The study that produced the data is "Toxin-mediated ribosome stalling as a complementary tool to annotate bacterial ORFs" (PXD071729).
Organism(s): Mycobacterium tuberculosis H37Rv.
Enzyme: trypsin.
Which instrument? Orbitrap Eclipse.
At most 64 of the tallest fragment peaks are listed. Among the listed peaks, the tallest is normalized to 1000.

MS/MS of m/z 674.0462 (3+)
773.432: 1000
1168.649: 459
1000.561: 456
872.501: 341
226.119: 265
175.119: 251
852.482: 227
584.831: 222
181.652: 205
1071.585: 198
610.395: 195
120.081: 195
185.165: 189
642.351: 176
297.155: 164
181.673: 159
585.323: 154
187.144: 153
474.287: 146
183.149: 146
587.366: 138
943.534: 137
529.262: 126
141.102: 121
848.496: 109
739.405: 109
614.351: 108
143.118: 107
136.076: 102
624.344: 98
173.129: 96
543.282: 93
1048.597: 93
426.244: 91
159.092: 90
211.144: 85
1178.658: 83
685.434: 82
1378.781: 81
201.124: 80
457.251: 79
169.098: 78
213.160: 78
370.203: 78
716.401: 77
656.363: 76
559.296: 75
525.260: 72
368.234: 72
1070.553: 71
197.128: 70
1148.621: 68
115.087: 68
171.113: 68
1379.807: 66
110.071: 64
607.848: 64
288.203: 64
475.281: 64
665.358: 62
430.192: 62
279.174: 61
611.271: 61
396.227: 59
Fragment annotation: 175.119 [y1 +R] | 288.203 [y2 +L] | 474.287 [y3 +W] | 587.366 [y4 +I] | 716.401 [y5 +E] | 773.432 [y6 +G] | 872.501 [y7 +V] | 943.534 [y8 +A] | 1000.561 [y9 +G] | 1071.585 [y10 +A] | 1168.649 [y11 +P] | 584.831 [y11^2+] | 1378.781 [y13 +PL] | 213.160 [b2 +IV] | 529.262 [b6] | 642.351 [b7 +L] | 739.405 [b8 +P] | 852.482 [b9 +L] | 1148.621 [b13] | 457.251 [y3-NH3] | 624.344 [b7-H2O] | 185.165 [a2] | 614.351 [a7] | 141.102 [int PA-CO] | 143.118 [int GL-CO] | 169.098 [int PA] | 171.113 [int GL] | 183.149 [int LP-CO] | 211.144 [int LP] | 226.119 [int PAG] | 297.155 [int PAGA] | 396.227 [int PAGAV] | 159.092 [W immonium]
Interpretation: IVGSDGLPLPAGAVGEIWLR (0.99)
Modified residues: none
Cleavages seen: 15 of 19
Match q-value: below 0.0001
From protein: Probable fatty-acid-CoA ligase FadD7 (Fatty-acid-CoA synthetase) (Fatty-acid-CoA synthase) (fadD7, O07169)
Protein positions: 358-377
Taxon: Mycobacterium tuberculosis
Measured neutral mass: 2019.117 Da
Order not shown by the fragments: I1-V2, G3-G6